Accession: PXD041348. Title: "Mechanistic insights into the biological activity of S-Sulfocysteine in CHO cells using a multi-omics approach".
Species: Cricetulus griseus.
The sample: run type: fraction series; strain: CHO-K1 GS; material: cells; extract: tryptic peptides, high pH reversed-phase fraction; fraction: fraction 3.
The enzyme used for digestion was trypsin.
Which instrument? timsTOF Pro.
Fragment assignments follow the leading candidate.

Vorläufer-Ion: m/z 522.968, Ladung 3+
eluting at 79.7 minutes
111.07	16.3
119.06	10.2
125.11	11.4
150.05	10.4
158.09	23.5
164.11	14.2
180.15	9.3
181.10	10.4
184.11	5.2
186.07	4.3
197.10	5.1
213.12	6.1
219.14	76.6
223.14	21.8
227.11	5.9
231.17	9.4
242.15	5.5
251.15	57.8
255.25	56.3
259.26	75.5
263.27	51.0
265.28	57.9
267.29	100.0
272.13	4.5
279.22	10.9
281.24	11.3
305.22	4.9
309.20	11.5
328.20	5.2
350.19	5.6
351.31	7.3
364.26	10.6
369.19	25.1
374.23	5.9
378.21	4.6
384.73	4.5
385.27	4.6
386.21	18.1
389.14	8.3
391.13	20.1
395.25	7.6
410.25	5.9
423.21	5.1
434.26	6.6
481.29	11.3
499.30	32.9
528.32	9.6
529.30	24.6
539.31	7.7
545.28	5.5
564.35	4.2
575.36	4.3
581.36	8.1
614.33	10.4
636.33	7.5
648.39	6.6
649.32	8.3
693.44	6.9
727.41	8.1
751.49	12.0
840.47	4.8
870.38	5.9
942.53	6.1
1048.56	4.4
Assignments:
499.30 → y4
369.19 → y3-17
529.30 → b2
158.09 → y1-17
386.21 → y3
481.29 → y4-18
614.33 → y5
727.41 → b4
Candidate sequences:
1) (tmtpro)-SHPTILDIPNR	good
PTMs: a TMTpro tag on the N-terminus | Elemental formula: C63[13C]7H116N18[15N]2O20 | Theoretical neutral mass: 1565.8850 Da | Measured neutral mass: 1565.882 Da | Residues the ladder does not order: S1-H2, P3-T4, P9-R11